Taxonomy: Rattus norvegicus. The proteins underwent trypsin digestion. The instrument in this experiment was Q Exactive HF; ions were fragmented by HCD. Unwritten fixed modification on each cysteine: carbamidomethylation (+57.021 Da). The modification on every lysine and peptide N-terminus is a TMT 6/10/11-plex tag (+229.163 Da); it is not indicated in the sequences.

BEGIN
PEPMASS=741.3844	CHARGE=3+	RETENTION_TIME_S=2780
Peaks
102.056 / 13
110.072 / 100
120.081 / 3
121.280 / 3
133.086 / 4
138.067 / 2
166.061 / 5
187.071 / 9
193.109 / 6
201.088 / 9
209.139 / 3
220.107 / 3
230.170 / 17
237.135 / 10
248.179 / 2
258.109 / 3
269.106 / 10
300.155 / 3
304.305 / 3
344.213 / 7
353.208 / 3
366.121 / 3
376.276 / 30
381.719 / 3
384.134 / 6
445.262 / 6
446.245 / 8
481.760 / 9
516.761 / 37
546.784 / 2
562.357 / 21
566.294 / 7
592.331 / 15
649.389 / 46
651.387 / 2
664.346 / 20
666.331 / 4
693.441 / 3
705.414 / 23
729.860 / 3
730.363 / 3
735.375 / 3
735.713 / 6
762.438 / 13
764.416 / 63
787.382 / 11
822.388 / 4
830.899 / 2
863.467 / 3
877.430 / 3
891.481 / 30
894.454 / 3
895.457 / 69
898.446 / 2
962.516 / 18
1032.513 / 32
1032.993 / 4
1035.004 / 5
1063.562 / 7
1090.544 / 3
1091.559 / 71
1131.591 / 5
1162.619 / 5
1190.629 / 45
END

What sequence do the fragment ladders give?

The precursor, m/z 741.3844 with charge state 3+, has neutral mass 2221.131 Da.

y fragments, read from the C-terminus, starting with one water and one proton (19.018):
y1 376.276: +357.258 = K(+229.16)
y2 562.357: +186.081 = W
y3 649.389: +87.032 = S
y4 764.416: +115.027 = D
y5 895.457: +131.041 = M
y6 1032.513: +137.056 = H
y7 1131.591: +99.078 = V
What is left from the last y ion to MH+: 1090.55 = an unread stretch

Take a proton (1.007) as the start and read the b series from the N-terminus:
b1 344.213: +343.206 = N with the terminal +229.16
b2 445.262: +101.049 = T
b3 592.331: +147.069 = F
b4 705.414: +113.083 = L/I
b5 762.438: +57.024 = G
b6 891.481: +129.043 = E
b7 962.516: +71.035 = A
b8 1091.559: +129.043 = E
b9 1190.629: +99.070 = V

Peptide match NTFLGEAEVHMDSWK; calc. mass 2221.124 Da. Caveat: nothing in these steps tells L from I.

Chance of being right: 0.99
Interpreted peaks: 102.056: imm E | 110.072: imm H | 120.081: imm F | 187.071: internal GE | 201.088: internal EA | 209.139: internal VH-CO | 230.170: cleaved tag | 237.135: internal VH | 258.109: internal GEA | 269.106: internal HM | 300.155: internal LGE | 344.213: b1 | 376.276: y1 | 384.134: internal HMD | 445.262: b2 | 516.761: y6++ | 562.357: y2 | 566.294: y7++ | 592.331: b3 | 649.389: y3 | 664.346: b10++ | 666.331: y9++ | 705.414: b4 | 735.375: p-H2O+++ | 735.713: p-NH3+++ | 762.438: b5 | 764.416: y4 | 787.382: b12++ | 822.388: b13-NH3++ | 830.899: b13++ | 891.481: b6 | 895.457: y5 | 962.516: b7 | 1032.513: y6 | 1063.562: a8 | 1091.559: b8 | 1131.591: y7 | 1190.629: b9